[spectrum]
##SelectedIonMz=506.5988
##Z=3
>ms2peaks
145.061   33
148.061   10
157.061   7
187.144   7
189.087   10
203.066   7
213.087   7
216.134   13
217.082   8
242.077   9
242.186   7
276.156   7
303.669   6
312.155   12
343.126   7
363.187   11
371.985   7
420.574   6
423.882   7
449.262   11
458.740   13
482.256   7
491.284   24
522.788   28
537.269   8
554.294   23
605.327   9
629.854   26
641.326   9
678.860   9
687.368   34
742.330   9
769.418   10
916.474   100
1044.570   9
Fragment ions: 148.06 is y1, 276.16 is y2, 363.19 is y3, 491.28 is y4, 605.33 is y5, 916.47 is y8, 458.74 is y8²⁺, 1044.57 is y9, 522.79 is y9²⁺, 629.85 is y11²⁺, 687.37 is y12²⁺, 145.06 is b2, 678.86 is y12-NH3²⁺, 242.08 is b3-H2O, 343.13 is b4-H2O, 189.09 is DT-CO internal, 203.07 is SD internal, 213.09 is PD internal, 216.13 is KS internal, 217.08 is DT internal, 242.19 is IK internal, 312.16 is PDV internal, 554.29 is PDVNK internal, 641.33 is PDVNKS internal
Match: GSDTIKPDVNKSKE
Reliability: very strong
Competing matches: none in contention
Mods: none
Share of listed intensity explained: 83%
Bonds covered: 9 of 13
Residues whose order the peaks leave open: G1-S2, T4-I5, P7-V9

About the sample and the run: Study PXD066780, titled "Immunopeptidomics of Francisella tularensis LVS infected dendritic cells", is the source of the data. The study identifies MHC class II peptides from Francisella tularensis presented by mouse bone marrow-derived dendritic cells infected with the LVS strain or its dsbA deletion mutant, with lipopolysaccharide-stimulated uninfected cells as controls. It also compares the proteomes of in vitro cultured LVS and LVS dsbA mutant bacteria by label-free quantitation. No protease was added before measurement. Acquisition instrument: Q Exactive.